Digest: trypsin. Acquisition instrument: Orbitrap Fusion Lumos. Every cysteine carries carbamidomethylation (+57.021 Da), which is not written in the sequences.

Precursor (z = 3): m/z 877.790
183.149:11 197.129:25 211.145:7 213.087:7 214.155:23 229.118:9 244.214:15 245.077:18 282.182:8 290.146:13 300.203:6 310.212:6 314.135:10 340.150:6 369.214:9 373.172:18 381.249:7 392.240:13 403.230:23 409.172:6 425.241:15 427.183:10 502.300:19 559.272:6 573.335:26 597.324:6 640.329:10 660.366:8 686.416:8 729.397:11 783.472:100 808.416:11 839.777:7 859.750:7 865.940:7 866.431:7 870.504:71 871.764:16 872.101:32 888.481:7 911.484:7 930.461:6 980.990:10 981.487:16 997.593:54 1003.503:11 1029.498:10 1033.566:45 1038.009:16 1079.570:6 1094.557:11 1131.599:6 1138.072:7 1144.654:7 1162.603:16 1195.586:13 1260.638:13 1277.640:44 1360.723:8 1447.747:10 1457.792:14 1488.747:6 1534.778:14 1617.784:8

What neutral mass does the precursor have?
2630.348 Da, the result of (m/z minus 1.00728) times 3.

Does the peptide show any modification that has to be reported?
No reportable modification.

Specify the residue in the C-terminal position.
Arginine (R).

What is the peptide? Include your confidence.
ATPVLDNTVSVSGIDEYSPLAVIDR (confidence 99%)

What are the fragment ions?
mz,ion
290.146,y2
403.230,y3
502.300,y4
573.335,y5
686.416,y6
783.472,y7
392.240,y7(2+)
870.504,y8
1033.566,y9
1162.603,y10
1277.640,y11
1447.747,y13
1534.778,y14
369.214,b4
597.324,b6
911.484,b9
808.416,y15-H2O(2+)
981.487,b10-NH3
1079.570,b11-H2O
183.149,int(PL-CO)
197.129,int(PV)
211.145,int(PL)
229.118,int(LD)
245.077,int(DE)
282.182,int(PLA)
310.212,int(PVL)
373.172,int(SGID)
381.249,int(PLAV)
425.241,int(PVLD)
640.329,int(PVLDNT)

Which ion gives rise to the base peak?
m/z 783.472 corresponds to y7, i.e. the last 7 residues (PLAVIDR), charge 1+.

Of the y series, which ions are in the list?
y2, y3, y4, y5, y6, y7, y8, y9, y10, y11, y13 and y14.